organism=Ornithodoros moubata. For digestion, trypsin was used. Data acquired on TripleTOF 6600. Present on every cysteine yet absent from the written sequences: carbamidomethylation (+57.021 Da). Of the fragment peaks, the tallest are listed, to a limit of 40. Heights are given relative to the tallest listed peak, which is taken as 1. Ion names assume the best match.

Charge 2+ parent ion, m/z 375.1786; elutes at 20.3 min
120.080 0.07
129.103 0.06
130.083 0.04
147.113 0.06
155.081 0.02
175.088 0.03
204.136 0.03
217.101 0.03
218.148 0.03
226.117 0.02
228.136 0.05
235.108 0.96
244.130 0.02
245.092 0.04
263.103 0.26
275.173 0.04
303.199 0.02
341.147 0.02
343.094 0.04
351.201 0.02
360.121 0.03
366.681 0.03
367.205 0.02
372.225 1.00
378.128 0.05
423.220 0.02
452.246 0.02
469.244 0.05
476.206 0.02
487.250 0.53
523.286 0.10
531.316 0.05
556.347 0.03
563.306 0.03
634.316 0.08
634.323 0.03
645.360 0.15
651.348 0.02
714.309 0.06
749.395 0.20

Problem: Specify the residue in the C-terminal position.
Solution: Lysine, i.e. K.

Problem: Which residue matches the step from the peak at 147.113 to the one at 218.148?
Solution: The difference is 71.035, which corresponds to alanine (A), residue mass 71.037.

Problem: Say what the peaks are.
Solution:
- 147.113: y1 +K
- 218.148: y2 +A
- 275.173: y3 +G
- 372.225: y4 +P
- 487.250: y5 +D
- 244.130: y5++
- 634.323: y6 +F
- 263.103: b2 +DF
- 378.128: b3 +D
- 129.103: y1-H2O
- 469.244: y5-H2O
- 245.092: b2-H2O
- 360.121: b3-H2O
- 235.108: a2
- 155.081: int(PG)
- 226.117: int(PGA)
- 341.147: int(DPGA)
- 120.080: imm(F)

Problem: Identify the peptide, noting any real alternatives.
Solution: {"DFDPGAK": "very high"}

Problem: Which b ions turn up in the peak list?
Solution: b2 and b3.

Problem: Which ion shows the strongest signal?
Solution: Peak at m/z 372.225, assigned y4: the last 4 residues (PGAK), charge 1+.